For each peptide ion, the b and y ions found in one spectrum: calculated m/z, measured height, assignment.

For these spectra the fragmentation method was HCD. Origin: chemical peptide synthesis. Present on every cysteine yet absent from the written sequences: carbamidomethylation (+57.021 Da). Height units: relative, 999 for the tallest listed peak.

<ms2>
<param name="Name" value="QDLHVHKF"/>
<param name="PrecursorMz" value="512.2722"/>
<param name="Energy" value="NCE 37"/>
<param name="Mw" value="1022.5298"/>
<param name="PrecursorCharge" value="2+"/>
<mz_array>166.09 244.09 294.18 334.19 357.18 431.24 494.24 530.31 593.30 667.37</mz_array>
<intensity_array>300 428 999 228 171 771 171 185 157 171</intensity_array>
<ion>"y1" "b2" "y2" "y5++" "b3" "y3" "b4" "y4" "b5" "y5"</ion>
</ms2>

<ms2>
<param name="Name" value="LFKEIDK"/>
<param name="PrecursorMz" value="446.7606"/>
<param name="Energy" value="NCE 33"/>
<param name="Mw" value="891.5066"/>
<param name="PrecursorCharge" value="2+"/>
<mz_array>147.11 261.16 262.14 316.68 375.22 389.25 390.22 504.27 518.30 631.38 632.36 746.41 779.43</mz_array>
<intensity_array>380 90 390 100 420 20 290 639 210 30 999 30 679</intensity_array>
<ion>"y1" "b2" "y2" "y5++" "y3" "b3" "y6++" "y4" "b4" "b5" "y5" "b6" "y6"</ion>
</ms2>

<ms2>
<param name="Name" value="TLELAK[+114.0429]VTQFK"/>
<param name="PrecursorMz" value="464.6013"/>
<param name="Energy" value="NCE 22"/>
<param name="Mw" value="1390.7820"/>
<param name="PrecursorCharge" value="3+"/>
<mz_array>147.11 215.14 262.15 294.18 311.68 344.18 385.72 422.24 432.75 435.26 457.27 468.27 485.78 523.29 524.81 528.30 589.33 622.36 645.87 770.44 864.49 935.53</mz_array>
<intensity_array>60 589 10 130 30 150 70 90 240 20 70 310 10 579 280 90 999 470 190 40 60 70</intensity_array>
<ion>"y1" "b2" "y4++" "y2" "y5++" "b3" "b6++" "y3" "y6++" "b7++" "b4" "y7++" "b8++" "y4" "y8++" "b5" "y9++" "y5" "y10++" "b6" "y6" "y7"</ion>
</ms2>

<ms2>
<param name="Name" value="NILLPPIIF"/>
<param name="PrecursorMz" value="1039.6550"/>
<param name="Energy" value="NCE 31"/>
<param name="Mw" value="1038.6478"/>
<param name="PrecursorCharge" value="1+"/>
<mz_array>228.13 279.17 341.22 454.30 489.31 586.36 648.41 761.49</mz_array>
<intensity_array>200 40 250 10 80 999 20 10</intensity_array>
<ion>"b2" "y2" "b3" "b4" "y4" "y5" "b6" "b7"</ion>
</ms2>

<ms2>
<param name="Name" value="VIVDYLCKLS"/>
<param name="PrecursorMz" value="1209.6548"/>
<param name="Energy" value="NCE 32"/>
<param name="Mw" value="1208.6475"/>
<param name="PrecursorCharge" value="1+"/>
<mz_array>213.16 312.23 347.23 427.26 507.26 590.32 620.34 703.40 783.41 863.43 898.43 991.53 997.50 1104.61</mz_array>
<intensity_array>559 160 280 699 490 999 180 500 190 170 120 140 110 759</intensity_array>
<ion>"b2" "b3" "y3" "b4" "y4" "b5" "y5" "b6" "y6" "b7" "y7" "b8" "y8" "b9"</ion>
</ms2>

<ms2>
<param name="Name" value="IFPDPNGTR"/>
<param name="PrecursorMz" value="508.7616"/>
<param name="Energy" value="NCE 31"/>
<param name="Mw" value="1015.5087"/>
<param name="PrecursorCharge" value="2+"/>
<mz_array>175.12 261.16 272.65 330.16 333.19 378.69 447.23 452.22 544.28 659.31 756.36</mz_array>
<intensity_array>20 100 130 20 10 310 20 70 999 100 569</intensity_array>
<ion>"y1" "b2" "y5++" "y6++" "y3" "y7++" "y4" "y8++" "y5" "y6" "y7"</ion>
</ms2>

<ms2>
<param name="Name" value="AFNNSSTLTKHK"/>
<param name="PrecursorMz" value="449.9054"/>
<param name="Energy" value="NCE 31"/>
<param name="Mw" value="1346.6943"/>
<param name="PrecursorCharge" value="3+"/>
<mz_array>147.11 219.11 284.17 313.70 333.16 364.23 407.74 412.27 451.26 508.28 513.31 565.30 601.30 626.40 638.84 727.45 814.48 901.51 1015.55</mz_array>
<intensity_array>509 390 490 30 30 40 40 130 200 410 270 999 30 180 260 290 270 300 60</intensity_array>
<ion>"y1" "b2" "y2" "y5++" "b3" "y6++" "y7++" "y3" "y8++" "y9++" "y4" "y10++" "b11++" "y5" "y11++" "y6" "y7" "y8" "y9"</ion>
</ms2>